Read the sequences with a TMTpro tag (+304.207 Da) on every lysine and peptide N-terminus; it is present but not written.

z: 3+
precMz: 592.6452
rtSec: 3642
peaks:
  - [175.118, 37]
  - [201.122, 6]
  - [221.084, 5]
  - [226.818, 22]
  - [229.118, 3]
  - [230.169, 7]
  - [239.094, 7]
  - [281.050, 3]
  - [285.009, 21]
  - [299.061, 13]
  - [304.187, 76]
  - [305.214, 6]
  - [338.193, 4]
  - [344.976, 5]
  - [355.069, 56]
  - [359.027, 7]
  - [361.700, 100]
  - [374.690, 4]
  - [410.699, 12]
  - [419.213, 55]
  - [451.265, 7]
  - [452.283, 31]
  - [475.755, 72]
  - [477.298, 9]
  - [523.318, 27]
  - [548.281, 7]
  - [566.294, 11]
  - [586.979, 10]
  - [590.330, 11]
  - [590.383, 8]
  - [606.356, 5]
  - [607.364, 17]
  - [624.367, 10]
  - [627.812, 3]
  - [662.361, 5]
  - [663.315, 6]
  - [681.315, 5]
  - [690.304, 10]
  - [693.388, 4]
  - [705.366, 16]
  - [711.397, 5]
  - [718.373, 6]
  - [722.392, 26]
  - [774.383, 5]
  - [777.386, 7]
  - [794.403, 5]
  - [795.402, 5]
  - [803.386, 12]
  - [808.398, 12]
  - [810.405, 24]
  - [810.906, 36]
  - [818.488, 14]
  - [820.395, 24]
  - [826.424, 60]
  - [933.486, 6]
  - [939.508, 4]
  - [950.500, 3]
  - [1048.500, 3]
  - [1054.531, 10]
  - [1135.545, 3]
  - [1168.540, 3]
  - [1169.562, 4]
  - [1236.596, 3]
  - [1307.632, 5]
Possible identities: {"FATSDLN(+0.98)DLYRR": "99%"}
Mods: deamidation on N7
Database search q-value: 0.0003
From protein: DNA-directed RNA polymerase subunit beta' (rpoC, Q6MJ10)
Peak assignments:
361.700,y5^2
304.187,y4^2
475.755,y7^2
826.424,b5
419.213,y6^2
175.118,y1
452.283,b1
523.318,b2
722.392,y5
820.395,y6-NH3
607.364,y4
705.366,y5-NH3
410.699,y6-NH3^2
1054.531,b7
624.367,b3
548.281,int DLYR
305.214,intact tag
201.122,int DL-CO
711.397,b4
606.356,b3-H2O
1169.562,b8
939.508,b6
693.388,b4-H2O
950.500,y7
1048.500,y8-NH3
229.118,int DL

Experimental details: The protease here was trypsin. MS/MS acquired on Orbitrap Fusion Lumos.